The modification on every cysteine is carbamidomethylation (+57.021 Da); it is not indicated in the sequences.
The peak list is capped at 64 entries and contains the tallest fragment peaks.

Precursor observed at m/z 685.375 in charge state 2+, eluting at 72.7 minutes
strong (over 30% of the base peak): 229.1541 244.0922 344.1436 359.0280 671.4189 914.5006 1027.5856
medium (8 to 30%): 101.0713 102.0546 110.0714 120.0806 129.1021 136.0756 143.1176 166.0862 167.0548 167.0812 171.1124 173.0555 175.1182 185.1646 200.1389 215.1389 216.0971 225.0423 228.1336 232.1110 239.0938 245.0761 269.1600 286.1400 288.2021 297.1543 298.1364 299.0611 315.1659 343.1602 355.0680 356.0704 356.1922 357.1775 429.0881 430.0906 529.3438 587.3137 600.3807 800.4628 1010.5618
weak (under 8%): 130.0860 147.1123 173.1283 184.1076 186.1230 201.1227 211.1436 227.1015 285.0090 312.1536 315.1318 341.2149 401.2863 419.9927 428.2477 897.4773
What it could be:
1) GDAVLNEAAQILR (confidence 99%)
Modifications: none; Molecular formula: C58H100N18O20; Matched intensity: 43%; Bond coverage: 11 of 12; Protein: RNA transcription, translation and transport factor protein (RTRAF, Q9Y224); Organism: Homo sapiens; Order taken from the database: G1-D2
Fragment assignments: 101.0713 is imm. Q; 102.0546 is imm. E; 173.0555 is b2; 175.1182 is y1; 216.0971 is a3; 244.0922 is b3; 286.1400 is DAV internal; 288.2021 is y2; 315.1318 is NEA internal; 315.1659 is a4; 343.1602 is b4; 357.1775 is LNE internal; 401.2863 is y3; 529.3438 is y4; 600.3807 is y5; 671.4189 is y6; 800.4628 is y7; 897.4773 is y8-NH3; 914.5006 is y8; 1010.5618 is y9-NH3; 1027.5856 is y9

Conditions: Organism(s): Homo sapiens. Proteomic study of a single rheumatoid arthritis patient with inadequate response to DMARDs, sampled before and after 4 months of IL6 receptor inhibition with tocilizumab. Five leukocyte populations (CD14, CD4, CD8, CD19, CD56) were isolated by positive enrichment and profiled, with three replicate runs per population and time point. Peptide fragmentation: HCD.